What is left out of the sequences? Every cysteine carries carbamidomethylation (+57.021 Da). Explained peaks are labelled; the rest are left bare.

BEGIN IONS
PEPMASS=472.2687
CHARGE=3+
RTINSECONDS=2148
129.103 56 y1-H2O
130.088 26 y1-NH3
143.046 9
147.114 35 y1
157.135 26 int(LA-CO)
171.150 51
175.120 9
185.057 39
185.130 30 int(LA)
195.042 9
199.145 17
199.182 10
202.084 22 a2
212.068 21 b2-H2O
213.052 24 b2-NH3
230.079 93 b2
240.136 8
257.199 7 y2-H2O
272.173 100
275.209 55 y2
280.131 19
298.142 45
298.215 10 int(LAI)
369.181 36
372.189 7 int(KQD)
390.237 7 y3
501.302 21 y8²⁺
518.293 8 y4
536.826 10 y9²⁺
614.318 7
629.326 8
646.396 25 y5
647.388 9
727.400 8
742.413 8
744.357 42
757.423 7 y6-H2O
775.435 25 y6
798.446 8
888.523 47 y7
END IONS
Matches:
#1 DNLAILEKQDKK (0.99)
Elemental formula: C61H107N17O21; Precursor error: +1.1 ppm; Explained intensity: 56%; Cleavages seen: 10 of 11

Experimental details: Sample origin: Homo sapiens. Digestion: trypsin. These are HCD spectra.